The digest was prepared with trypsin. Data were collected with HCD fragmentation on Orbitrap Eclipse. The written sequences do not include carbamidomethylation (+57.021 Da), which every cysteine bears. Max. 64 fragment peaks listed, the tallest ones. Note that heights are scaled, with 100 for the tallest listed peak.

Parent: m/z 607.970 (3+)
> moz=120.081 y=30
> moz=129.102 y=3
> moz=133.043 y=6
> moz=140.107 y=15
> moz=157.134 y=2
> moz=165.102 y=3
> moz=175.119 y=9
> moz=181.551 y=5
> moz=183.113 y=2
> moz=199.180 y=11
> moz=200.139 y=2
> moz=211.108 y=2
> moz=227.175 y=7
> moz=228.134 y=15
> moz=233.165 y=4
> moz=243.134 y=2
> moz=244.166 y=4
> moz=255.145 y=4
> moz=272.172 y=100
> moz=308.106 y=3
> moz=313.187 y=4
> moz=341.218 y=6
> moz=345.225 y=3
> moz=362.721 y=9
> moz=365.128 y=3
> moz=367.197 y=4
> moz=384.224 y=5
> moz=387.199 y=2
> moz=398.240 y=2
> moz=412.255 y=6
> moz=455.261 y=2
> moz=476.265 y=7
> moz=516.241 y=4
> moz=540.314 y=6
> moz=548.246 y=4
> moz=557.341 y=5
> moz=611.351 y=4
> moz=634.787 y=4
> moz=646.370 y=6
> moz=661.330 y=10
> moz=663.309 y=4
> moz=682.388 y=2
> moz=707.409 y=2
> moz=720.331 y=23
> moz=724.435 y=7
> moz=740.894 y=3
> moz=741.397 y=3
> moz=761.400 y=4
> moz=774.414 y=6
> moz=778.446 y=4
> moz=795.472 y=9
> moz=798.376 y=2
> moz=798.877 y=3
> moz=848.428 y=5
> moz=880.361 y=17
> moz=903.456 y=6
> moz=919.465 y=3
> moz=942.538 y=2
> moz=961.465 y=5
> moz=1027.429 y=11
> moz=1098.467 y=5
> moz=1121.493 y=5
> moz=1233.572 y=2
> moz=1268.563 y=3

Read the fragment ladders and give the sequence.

The precursor, m/z 607.970 with charge state 3+, has neutral mass 1820.888 Da.

Reading the y ions from the C-terminus, with water plus a proton (19.018) as the start:
y1 175.119: +156.101 = R
y2 272.172: +97.053 = P
y3 387.199: +115.027 = D
y4 516.241: +129.042 = E
y5 663.309: +147.068 = F
y6 720.331: +57.022 = G
y7 880.361: +160.030 = C(+57.02)
y8 1027.429: +147.068 = F
y9 1098.467: +71.038 = A
Remaining mass between the last y ion and MH+: 723.43 = residues not identified by this step

Here is the b series, read from the N-terminus and starting from a proton (1.007):
b2 228.134: +227.127 = possibly A + R, or L/I + N, or Q + V
b3 341.218: +113.084 = L/I
b4 412.255: +71.037 = A
b5 540.314: +128.059 = Q
b 724.435: +184.121 = possibly A + L/I
b 795.472: +71.037 = A
b 942.538: +147.066 = F

Sequence with mass gaps: (227.127 Da)LAQ(184.121 Da)AFCGFEDPR. I and L are not distinguished.

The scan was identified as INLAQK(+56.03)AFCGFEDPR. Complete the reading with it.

227.127 = IN (calculated 227.127)
184.121 = K(+56.03) (calculated 184.121)
The peptide's calculated mass is 1820.888 Da.

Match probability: 90%
Fragment matches:
  120.081 imm. F
  133.043 imm. C(cam)
  175.119 y1
  200.139 a2
  211.108 b2-NH3
  228.134 b2
  255.145 y2-NH3
  272.172 y2
  308.106 internal-FC
  313.187 internal-QK(+56.03)
  341.218 b3
  362.721 b6 2+
  365.128 internal-FCG
  384.224 internal-AQK(+56.03)
  387.199 y3
  398.240 b7 2+
  412.255 b4
  455.261 internal-AQK(+56.03)A
  516.241 y4
  540.314 b5
  663.309 y5
  707.409 b6-NH3
  720.331 y6
  724.435 b6
  778.446 b7-NH3
  795.472 b7
  880.361 y7
  942.538 b8
  1027.429 y8
  1098.467 y9